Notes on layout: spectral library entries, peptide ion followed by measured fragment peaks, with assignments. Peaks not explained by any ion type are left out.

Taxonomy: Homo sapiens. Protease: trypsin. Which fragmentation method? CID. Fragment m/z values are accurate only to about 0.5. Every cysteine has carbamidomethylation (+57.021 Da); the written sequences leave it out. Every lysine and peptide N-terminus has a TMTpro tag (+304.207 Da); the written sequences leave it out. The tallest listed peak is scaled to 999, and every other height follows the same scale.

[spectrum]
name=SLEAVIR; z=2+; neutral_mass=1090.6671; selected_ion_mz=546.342
175.15	152 y1
271.19	110 y2-NH3
288.31	81 y2
392.35	74 b1
458.41	999 y4
459.34	88 y4+i
505.53	76 b2
537.53	407 precursor-H2O²⁺
634.54	723 b3
700.54	103 y6
705.54	374 b4
804.64	845 b5
805.68	76 b5+i
917.76	378 b6
Est. probability: 0.98

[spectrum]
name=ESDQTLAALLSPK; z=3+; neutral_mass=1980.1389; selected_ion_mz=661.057
451.45	38 y1
481.05	29 b6-H2O²⁺
490.13	28 b6²⁺
525.56	150 b7²⁺
548.44	628 y2
549.41	184 y2+i
561.09	498 b8²⁺
617.33	193 b9²⁺
635.49	246 y3
655.19	39 precursor-H2O³⁺
674.22	523 b10²⁺
717.68	999 b11²⁺
730.53	36 y4-H2O
748.60	50 y4
749.74	16 y4+i
1120.72	12 b8
Est. probability: 0.99

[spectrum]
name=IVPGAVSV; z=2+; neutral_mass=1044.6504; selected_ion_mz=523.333
187.21	39 y2-H2O
205.20	301 y2
304.24	74 y3
418.44	91 b1
514.48	374 precursor-H2O²⁺
517.55	692 b2
529.45	173 y6
628.49	44 y7
671.59	29 b4
742.71	401 b5
743.62	32 b5+i
841.74	999 b6
842.68	72 b6+i
910.74	32 b7-H2O
Est. probability: 0.99